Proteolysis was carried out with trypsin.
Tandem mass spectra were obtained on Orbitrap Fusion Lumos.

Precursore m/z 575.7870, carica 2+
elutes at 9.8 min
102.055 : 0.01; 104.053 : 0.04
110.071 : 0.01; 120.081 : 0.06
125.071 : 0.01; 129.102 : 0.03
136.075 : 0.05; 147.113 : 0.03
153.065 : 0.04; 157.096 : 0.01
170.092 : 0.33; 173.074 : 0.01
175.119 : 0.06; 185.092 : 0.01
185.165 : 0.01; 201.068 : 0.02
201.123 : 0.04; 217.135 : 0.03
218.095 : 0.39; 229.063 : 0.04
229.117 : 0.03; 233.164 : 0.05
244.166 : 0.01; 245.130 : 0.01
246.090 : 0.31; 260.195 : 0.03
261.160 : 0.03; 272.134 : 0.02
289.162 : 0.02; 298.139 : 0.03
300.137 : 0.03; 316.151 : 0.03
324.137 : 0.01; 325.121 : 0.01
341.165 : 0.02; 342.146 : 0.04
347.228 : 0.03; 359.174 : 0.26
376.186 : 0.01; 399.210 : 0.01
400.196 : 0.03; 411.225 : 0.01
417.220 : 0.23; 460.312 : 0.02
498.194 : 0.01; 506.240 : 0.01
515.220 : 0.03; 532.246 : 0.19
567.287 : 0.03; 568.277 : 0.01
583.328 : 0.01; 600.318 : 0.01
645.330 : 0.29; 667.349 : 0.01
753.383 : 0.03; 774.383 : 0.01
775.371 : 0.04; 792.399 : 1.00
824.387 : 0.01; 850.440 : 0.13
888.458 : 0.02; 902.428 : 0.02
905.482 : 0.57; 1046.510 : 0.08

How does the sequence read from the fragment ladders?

Charge 2+ and m/z 575.7870 put the neutral mass of the precursor at 1149.559 Da.

Series: y; read from: C-terminus; start: water plus a proton (19.018):
y1 175.119: +156.101 = R
y2 289.162: +114.043 = N
y3 417.220: +128.058 = Q
y4 532.246: +115.026 = D
y5 645.330: +113.084 = L/I
y6 792.399: +147.069 = F
y7 905.482: +113.083 = L/I
Last y -> MH+ (whole peptide): 245.08 = maybe M + N; order not shown

b series | from N-terminus | start H+ (1.007):
b2 246.090: +245.083 = maybe M + N; order not shown
b3 359.174: +113.084 = L/I
b4 506.240: +147.066 = F

Combined: [245.083 Da]LFLDQNR. These steps give only the mass of each gap. L = Leu or Ile.

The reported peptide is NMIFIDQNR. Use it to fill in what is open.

NM weighs 245.083, for the gap of 245.083.
Whole peptide: calculated 1149.560 Da, measured 1149.559.

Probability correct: 0.99
Annotation: 104.053 is immonium M | 120.081 is immonium F | 175.119 is y1 | 201.123 is int. ID-CO | 217.135 is int. MI-CO | 218.095 is a2 | 229.063 is b2-NH3 | 229.117 is int. ID | 233.164 is int. IF-CO | 245.130 is int. MI | 246.090 is b2 | 261.160 is int. IF | 272.134 is y2-NH3 | 289.162 is y2 | 341.165 is b3-H2O | 342.146 is b3-NH3 | 359.174 is b3 | 376.186 is int. FID | 399.210 is y3-H2O | 400.196 is y3-NH3 | 417.220 is y3 | 506.240 is b4 | 515.220 is y4-NH3 | 532.246 is y4 | 645.330 is y5 | 774.383 is y6-H2O | 775.371 is y6-NH3 | 792.399 is y6 | 888.458 is y7-NH3 | 905.482 is y7